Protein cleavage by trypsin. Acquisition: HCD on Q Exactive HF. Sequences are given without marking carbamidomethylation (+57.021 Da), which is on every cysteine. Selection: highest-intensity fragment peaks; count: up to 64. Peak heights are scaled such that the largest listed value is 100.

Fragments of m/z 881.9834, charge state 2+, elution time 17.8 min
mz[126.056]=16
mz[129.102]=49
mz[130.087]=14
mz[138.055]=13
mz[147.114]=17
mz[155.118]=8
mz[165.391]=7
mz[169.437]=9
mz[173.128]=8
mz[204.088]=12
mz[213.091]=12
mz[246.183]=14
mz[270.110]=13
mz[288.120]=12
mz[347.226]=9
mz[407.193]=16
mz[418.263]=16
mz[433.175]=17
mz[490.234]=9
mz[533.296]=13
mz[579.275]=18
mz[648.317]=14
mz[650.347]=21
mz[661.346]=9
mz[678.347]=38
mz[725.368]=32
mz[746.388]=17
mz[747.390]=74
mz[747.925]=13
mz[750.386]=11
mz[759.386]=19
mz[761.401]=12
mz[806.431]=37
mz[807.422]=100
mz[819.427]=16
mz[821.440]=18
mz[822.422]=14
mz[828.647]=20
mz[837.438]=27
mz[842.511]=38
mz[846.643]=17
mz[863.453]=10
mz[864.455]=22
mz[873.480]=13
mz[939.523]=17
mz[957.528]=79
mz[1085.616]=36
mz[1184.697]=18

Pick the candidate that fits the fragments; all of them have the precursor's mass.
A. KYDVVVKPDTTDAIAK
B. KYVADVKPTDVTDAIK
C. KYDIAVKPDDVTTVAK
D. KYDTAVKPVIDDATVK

D

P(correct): 99%
Matched peaks: 957.528 is y9, 129.102 is y1-H2O, 678.347 is b6, 806.431 is b7, 1085.616 is y10, 650.347 is a6, 759.386 is b14 2+, 1184.697 is y11, 579.275 is b5, 147.114 is y1, 939.523 is y9-H2O, 418.263 is y4, 407.193 is b3, 648.317 is y6, 246.183 is y2, 130.087 is y1-NH3, 533.296 is y5, 873.480 is p-NH3 2+, 270.110 is internal DTA-H2O, 288.120 is internal DTA, 761.401 is y7, 750.386 is b14-H2O 2+, 347.226 is y3, 490.234 is b4-H2O